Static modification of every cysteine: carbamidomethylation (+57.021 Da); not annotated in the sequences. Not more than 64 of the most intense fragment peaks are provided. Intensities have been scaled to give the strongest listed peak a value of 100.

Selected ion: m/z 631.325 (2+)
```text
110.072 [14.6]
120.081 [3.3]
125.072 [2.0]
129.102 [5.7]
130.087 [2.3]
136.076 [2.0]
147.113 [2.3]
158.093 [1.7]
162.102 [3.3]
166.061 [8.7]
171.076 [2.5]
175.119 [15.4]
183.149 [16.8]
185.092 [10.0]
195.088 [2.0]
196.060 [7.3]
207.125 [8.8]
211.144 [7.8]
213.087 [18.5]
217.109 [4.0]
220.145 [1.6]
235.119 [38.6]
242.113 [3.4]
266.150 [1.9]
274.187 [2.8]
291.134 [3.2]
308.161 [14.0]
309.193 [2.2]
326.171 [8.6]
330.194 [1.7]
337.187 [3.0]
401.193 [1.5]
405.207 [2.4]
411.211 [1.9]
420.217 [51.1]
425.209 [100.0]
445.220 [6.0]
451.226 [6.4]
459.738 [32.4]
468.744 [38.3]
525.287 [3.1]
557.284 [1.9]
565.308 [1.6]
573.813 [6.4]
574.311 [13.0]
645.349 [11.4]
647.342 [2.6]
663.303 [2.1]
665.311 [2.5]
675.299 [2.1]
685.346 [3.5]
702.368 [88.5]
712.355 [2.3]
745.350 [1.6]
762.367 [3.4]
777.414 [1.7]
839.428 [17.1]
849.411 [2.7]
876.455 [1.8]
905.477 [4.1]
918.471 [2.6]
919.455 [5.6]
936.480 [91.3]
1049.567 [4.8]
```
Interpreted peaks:
936.480	y8
702.368	y6
420.217	y7^2+
235.119	internal PH
468.744	y8^2+
213.087	b2
839.428	y7
183.149	internal PL-28
175.119	y1
110.072	imm(H)
308.161	b3-18
574.311	y4
645.349	y5
185.092	a2
207.125	internal PH-28
326.171	b3
211.144	internal PL
573.813	y10^2+
919.455	y8-17
1049.567	y9
685.346	y6-17
525.287	y9^2+
274.187	y2
663.303	internal PHGANW
195.088	internal HG
557.284	y4-17
158.093	y1-17
What it could be: {"DPLPHGANWVR": "99%"}
Mods: none
Matched intensity: 67%
Protein: Uncharacterized protein C11orf42 (C11orf42, Q8N5U0)
Residues: 217-227
Organism: Homo sapiens
Residues the ladder does not order: N8-W9

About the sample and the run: The analysed material came from Homo sapiens. Digested with trypsin. The fragmentation method was HCD.